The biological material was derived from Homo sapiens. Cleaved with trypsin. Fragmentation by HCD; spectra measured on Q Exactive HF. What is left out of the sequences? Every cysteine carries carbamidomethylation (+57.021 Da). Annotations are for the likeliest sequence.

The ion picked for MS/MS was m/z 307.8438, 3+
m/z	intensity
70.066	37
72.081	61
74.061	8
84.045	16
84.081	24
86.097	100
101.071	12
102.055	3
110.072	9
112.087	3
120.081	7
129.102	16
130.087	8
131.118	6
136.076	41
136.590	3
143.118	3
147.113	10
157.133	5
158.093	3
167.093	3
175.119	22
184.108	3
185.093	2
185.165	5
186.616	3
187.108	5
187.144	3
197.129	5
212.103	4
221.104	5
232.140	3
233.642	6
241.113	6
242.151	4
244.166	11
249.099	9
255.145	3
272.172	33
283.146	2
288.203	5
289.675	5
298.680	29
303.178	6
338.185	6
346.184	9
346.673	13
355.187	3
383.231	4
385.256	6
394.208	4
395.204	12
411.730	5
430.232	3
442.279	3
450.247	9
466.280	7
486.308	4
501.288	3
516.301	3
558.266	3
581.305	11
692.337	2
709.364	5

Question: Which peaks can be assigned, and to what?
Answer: 72.081 = V immonium, 74.061 = y1++, 84.045 = Q-NH3 immonium, 84.081 = K-NH3 immonium, 86.097 = L/I immonium, 101.071 = Q immonium, 112.087 = R-NH3 immonium, 129.102 = y1-H2O, 130.087 = y1-NH3, 136.076 = Y immonium, 147.113 = y1, 185.165 = a2, 233.642 = y3++, 242.151 = int. LQ, 346.184 = y5-H2O++, 346.673 = y5-NH3++, 355.187 = y5++, 411.730 = y6++, 466.280 = y3, 581.305 = y4, 692.337 = y5-NH3, 709.364 = y5

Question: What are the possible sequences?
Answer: VLQDYRK (99%)

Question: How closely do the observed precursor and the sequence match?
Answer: m/z (calc) = 307.8433; error = +1.7 ppm.